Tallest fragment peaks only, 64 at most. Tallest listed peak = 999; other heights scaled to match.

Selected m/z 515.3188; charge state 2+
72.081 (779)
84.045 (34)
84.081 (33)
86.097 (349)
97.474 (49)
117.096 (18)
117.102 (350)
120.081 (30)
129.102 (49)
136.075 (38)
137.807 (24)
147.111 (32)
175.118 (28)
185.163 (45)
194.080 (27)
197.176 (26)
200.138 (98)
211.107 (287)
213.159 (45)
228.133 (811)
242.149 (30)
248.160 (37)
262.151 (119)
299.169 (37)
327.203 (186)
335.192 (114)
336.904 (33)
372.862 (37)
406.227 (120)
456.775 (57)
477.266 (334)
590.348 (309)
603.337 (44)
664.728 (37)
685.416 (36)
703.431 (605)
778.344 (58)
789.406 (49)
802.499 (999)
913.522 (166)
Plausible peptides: {"VQVLLAASTK": "confident, 99%"}
Modified residues: none | Molecular formula: C46H84N12O14 | Mass error: +0.1 ppm | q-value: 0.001 | Species: Paramecium tetraurelia | Neutral mass: 1028.623 Da | Order taken from the database: V1-Q2
Peak assignments: 72.081 is imm V, 84.045 is imm Q-NH3, 84.081 is imm K-NH3, 86.097 is imm L/I, 129.102 is y1-H2O, 147.111 is y1, 185.163 is VL-CO internal, 200.138 is a2, 211.107 is b2-NH3, 213.159 is VL internal, 228.133 is b2, 248.160 is y2, 327.203 is b3, 335.192 is y3, 406.227 is y4, 456.775 is y9-H2O++, 477.266 is y5, 590.348 is y6, 685.416 is y7-H2O, 703.431 is y7, 802.499 is y8, 913.522 is y9-NH3

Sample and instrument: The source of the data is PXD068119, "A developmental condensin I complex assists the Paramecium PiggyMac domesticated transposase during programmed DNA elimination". Taxon: Paramecium tetraurelia. Peptides were generated by digestion with trypsin. Recorded on timsTOF Pro 2.